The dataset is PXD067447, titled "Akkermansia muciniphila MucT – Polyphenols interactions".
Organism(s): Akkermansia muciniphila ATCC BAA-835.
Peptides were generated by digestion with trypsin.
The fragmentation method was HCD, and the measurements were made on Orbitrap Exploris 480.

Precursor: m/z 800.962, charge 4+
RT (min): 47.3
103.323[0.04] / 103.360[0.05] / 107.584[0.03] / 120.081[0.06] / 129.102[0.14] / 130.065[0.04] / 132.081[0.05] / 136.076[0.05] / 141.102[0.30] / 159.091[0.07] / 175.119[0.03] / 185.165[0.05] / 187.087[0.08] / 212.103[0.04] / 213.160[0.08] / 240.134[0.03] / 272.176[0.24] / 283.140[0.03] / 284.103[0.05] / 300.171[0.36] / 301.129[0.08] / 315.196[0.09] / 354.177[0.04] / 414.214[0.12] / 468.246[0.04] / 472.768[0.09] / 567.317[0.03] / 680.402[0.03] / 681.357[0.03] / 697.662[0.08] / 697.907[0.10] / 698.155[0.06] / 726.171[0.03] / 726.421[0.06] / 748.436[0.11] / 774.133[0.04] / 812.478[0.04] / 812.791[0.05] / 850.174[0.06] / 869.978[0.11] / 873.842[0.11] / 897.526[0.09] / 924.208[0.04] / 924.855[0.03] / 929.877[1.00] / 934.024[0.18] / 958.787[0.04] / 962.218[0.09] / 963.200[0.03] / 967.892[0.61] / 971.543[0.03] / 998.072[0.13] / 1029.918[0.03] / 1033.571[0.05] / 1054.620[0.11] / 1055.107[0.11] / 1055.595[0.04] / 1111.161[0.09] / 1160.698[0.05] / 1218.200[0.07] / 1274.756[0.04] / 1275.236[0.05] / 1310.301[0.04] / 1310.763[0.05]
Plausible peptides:
1. LWNPAALDVLLKKNEPLLLDVTDRAGVAR: very high
Modifications: none; Matched intensity: 75%; Backbone bonds with an ion: 17 of 28; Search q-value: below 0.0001; Protein's organism: Akkermansia muciniphila
Annotation:
103.323[0.04] unknown / 103.360[0.05] unknown / 107.584[0.03] unknown / 120.081[0.06] unknown / 129.102[0.14] unknown / 130.065[0.04] unknown / 132.081[0.05] unknown / 136.076[0.05] unknown / 141.102[0.30] unknown / 159.091[0.07] imm(W) / 175.119[0.03] y1 / 185.165[0.05] internal-VL-CO / 187.087[0.08] unknown / 212.103[0.04] internal-NP / 213.160[0.08] internal-VL / 240.134[0.03] internal-PAA / 272.176[0.24] a2 / 283.140[0.03] internal-NPA / 284.103[0.05] unknown / 300.171[0.36] b2 / 301.129[0.08] internal-WN / 315.196[0.09] y6²⁺ / 354.177[0.04] internal-NPAA / 414.214[0.12] b3 / 468.246[0.04] internal-PAALD / 472.768[0.09] y9²⁺ / 567.317[0.03] internal-PAALDV / 680.402[0.03] unknown / 681.357[0.03] unknown / 697.662[0.08] y26⁴⁺ / 697.907[0.10] y26⁴⁺ isotope / 698.155[0.06] y26⁴⁺ 2nd isotope / 726.171[0.03] y27⁴⁺ / 726.421[0.06] y27⁴⁺ isotope / 748.436[0.11] y14²⁺ / 774.133[0.04] y21³⁺ / 812.478[0.04] y22³⁺ / 812.791[0.05] unknown / 850.174[0.06] y23³⁺ / 869.978[0.11] y16²⁺ / 873.842[0.11] y24³⁺ / 897.526[0.09] y25³⁺ / 924.208[0.04] unknown / 924.855[0.03] unknown / 929.877[1.00] y26³⁺ / 934.024[0.18] y17²⁺ / 958.787[0.04] unknown / 962.218[0.09] unknown / 963.200[0.03] unknown / 967.892[0.61] y27³⁺ / 971.543[0.03] unknown / 998.072[0.13] y18²⁺ / 1029.918[0.03] y28³⁺ / 1033.571[0.05] unknown / 1054.620[0.11] y19²⁺ / 1055.107[0.11] unknown / 1055.595[0.04] unknown / 1111.161[0.09] y20²⁺ / 1160.698[0.05] y21²⁺ / 1218.200[0.07] y22²⁺ / 1274.756[0.04] y23²⁺ / 1275.236[0.05] unknown / 1310.301[0.04] unknown / 1310.763[0.05] unknown